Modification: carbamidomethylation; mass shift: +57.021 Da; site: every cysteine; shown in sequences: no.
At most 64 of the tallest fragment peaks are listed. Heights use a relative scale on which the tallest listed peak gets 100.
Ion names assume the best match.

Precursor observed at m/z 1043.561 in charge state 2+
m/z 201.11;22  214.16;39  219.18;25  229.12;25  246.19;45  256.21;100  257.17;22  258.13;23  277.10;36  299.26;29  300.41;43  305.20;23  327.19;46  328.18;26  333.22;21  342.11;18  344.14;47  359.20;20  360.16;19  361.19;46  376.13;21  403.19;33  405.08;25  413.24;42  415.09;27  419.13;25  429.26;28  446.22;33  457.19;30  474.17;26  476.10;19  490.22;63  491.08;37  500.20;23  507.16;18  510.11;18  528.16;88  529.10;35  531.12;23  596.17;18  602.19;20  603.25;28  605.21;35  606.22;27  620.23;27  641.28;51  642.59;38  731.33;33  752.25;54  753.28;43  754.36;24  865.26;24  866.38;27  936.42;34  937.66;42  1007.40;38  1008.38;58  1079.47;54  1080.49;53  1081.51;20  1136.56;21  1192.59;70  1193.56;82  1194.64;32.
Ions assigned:
  305.20 y3 +TGK
  620.23 y6 +SDI
  1079.47 y10
  229.12 b2 +DI
  344.14 b3 +D
  457.19 b4 +L
  528.16 b5 +A
  641.28 b6 +L
  1007.40 b10
  602.19 y6-H2O
  603.25 y6-NH3
  510.11 b5-H2O
  201.11 a2
  429.26 a4
  500.20 a5
  529.10 b5 13C
Likeliest peptide: DIDLALLGPVPTNFSDITGK - 90%
PTMs: none | Molecular formula: C94H152N22O31 | Cleavages seen: 8 of 19 | Protein match: Transcriptional dual regulator GltC (gltC, P20668) | Residues: 140-159 | Measured neutral mass: 2085.107 Da | Order taken from the database: D1-I2, L7-V10, P11-F14, S15-I17, T18-K20

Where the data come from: The specimen is from Bacillus subtilis subsp. subtilis NCIB 3610 = ATCC 6051 = DSM 10. Conditions of this sample: strain: NCIB 3610; material: pellicle biofilm cells; time: 32 h. For digestion, trypsin was used. Which fragmentation method? HCD. Expect fragment mass errors of up to 0.5 m/z.